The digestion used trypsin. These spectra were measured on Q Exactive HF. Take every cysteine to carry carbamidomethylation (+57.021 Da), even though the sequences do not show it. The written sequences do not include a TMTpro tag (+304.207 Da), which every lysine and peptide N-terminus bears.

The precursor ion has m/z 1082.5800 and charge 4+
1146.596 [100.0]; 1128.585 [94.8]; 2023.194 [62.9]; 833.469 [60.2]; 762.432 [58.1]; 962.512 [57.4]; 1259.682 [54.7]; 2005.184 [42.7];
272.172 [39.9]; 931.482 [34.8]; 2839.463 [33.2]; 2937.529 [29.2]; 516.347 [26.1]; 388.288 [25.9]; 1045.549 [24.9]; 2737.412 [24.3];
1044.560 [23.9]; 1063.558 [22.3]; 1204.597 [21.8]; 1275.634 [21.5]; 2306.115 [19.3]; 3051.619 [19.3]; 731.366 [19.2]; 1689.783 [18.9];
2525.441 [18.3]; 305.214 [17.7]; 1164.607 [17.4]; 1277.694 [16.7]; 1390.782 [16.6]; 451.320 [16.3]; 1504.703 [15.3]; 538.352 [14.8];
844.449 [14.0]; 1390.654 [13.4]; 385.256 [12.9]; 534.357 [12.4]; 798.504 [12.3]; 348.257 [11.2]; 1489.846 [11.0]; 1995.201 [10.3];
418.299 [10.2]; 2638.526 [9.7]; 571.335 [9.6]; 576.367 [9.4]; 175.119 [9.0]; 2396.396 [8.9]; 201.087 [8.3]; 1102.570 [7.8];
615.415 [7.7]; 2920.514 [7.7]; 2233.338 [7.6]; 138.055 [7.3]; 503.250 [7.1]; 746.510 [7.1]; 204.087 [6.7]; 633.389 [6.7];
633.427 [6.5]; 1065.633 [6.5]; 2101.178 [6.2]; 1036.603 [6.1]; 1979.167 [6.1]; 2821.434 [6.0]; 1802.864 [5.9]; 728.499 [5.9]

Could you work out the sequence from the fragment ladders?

With m/z 1082.5800 and charge 4+, the precursor has a neutral mass of 4326.291 Da.

y ladder as read from the C-terminus, with water plus a proton (19.018) as the base:
y1 175.119: +156.101 = R
y2 272.172: +97.053 = P
y3 385.256: +113.084 = L/I
y4 571.335: +186.079 = W
y5 731.366: +160.031 = C(+57.02)
y6 844.449: +113.083 = L/I
y7 931.482: +87.033 = S
y8 1044.560: +113.078 = L/I
y9 1204.597: +160.037 = C(+57.02)
y10 1275.634: +71.037 = A
y11 1390.654: +115.020 = D
y12 1504.703: +114.049 = N
y14 1689.783: +185.080 = a mass that would fit A + N, or G + Q
y15 1802.864: +113.081 = L/I
y(n) 2737.412: +934.548 = a stretch that the mass alone does not identify
y(n) 2937.529: +200.117 = a mass that would fit L/I + S, or T + V
Difference between MH+ and the last y ion: 1389.77 = a stretch that the mass alone does not identify

For the b series, read from the N-terminus and start from a proton (1.007):
b1 418.299: +417.292 = L/I with the terminal +304.21
b3 576.367: +158.068 = a mass that would fit A + S, or G + T
b4 633.389: +57.022 = G
b5 762.432: +129.043 = E
b6 833.469: +71.037 = A
b7 962.512: +129.043 = E
b8 1063.558: +101.046 = T
b9 1164.607: +101.049 = T
b10 1277.694: +113.087 = L/I
b11 1390.782: +113.088 = L/I
b12 1489.846: +99.064 = V
b14 2023.194: +533.348 = a mass that would fit K(+304.21) + T
b16 2233.338: +210.144 = a mass that would fit L/I + P
b17 2396.396: +163.058 = Y
b18 2525.441: +129.045 = E
b19 2638.526: +113.085 = L/I

The complement of y 2737.412 lies 101.05 from b 1489.846: T
The complement of y 2737.412 lies 432.30 from b 2023.194: K(+304.21)

From these steps alone: L<gap 158.068>GEAETTLLVTK<gap 210.144>YEL<gap 185.080>NDACLSLCWLPR. L is written for L/I.

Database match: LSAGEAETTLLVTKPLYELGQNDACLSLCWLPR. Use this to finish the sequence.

SA accounts for the 158.068 gap (calc. 158.069).
PL accounts for the 210.144 gap (calc. 210.137).
GQ accounts for the 185.080 gap (calc. 185.080).
Total: 4326.289 Da calculated, 4326.291 Da from the precursor.

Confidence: confident, 99%
Annotated peaks: 175.12 -> y1, 201.09 -> internal EA, 272.17 -> y2, 305.21 -> cleaved tag, 385.26 -> y3, 418.30 -> b1, 503.25 -> internal PLYE, 516.35 -> internal TK-H2O, 534.36 -> internal TK, 571.34 -> y4, 576.37 -> b3, 615.42 -> internal VTK-H2O, 633.39 -> b4, 633.43 -> internal VTK, 731.37 -> y5, 746.51 -> internal LVTK, 762.43 -> b5, 833.47 -> b6, 844.45 -> y6, 931.48 -> y7, 962.51 -> b7, 1044.56 -> y8, 1045.55 -> b8-H2O, 1063.56 -> b8, 1146.60 -> b9-H2O, 1164.61 -> b9, 1204.60 -> y9, 1259.68 -> b10-H2O, 1275.63 -> y10, 1277.69 -> b10, 1390.65 -> y11, 1390.78 -> b11, 1489.85 -> b12, 1504.70 -> y12, 1689.78 -> y14, 1802.86 -> y15, 1995.20 -> a14, 2005.18 -> b14-H2O, 2023.19 -> b14, 2233.34 -> b16, 2396.40 -> b17, 2525.44 -> b18, 2638.53 -> b19, 2737.41 -> y20, 2821.43 -> y21-NH3, 2920.51 -> y22-NH3, 2937.53 -> y22